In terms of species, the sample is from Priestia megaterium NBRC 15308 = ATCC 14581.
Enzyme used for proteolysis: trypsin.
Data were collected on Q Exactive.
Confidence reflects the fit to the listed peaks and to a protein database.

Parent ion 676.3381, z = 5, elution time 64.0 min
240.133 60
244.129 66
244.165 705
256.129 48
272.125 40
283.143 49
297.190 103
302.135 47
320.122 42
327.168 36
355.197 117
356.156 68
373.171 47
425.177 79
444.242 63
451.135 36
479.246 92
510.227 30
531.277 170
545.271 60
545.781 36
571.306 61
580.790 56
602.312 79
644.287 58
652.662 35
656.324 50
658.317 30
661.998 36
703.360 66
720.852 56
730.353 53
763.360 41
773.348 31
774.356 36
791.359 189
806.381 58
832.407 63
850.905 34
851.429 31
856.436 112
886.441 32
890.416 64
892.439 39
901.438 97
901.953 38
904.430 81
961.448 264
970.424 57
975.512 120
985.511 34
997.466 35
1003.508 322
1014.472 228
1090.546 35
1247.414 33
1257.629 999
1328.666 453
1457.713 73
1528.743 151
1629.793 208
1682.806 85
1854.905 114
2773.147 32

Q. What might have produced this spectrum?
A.
1) IVKDDIDGFLSGGSTATATAEAPAKEETASAEPK - 99%

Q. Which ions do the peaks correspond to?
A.
244.165 → y(2)
444.242 → y(4)
531.277 → y(5)
602.312 → y(6)
703.360 → y(7)
832.407 → y(8)
961.448 → y(9)
545.271 → y(10)²⁺
580.790 → y(11)²⁺
1257.629 → y(12)
1328.666 → y(13)
1457.713 → y(14)
1528.743 → y(15)
1629.793 → y(16)
901.438 → y(18)²⁺
571.306 → b(5)
856.436 → b(8)
1003.508 → b(9)
892.439 → b(27)³⁺
355.197 → y(3)-H2O
656.324 → y(13)-NH3²⁺
720.852 → y(14)-NH3²⁺
1682.806 → y(17)-H2O
1854.905 → y(19)-H2O
975.512 → a(9)
240.133 → int(APA)
244.129 → int(KD)
272.125 → int(AEA)
297.190 → int(PAK)
302.135 → int(TAE)
320.122 → int(DGF)
373.171 → int(ATAE)

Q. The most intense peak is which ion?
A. It is y(12) at m/z 1257.629: the last 12 residues (PAKEETASAEPK), charge 1+.

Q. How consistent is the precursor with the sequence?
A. Calc. m/z 676.3377, error +0.6 ppm.

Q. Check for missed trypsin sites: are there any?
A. 2, namely after K3 and K25.

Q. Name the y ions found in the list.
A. y2, y4, y5, y6, y7, y8, y9, y10, y11, y12, y13, y14, y15, y16 and y18.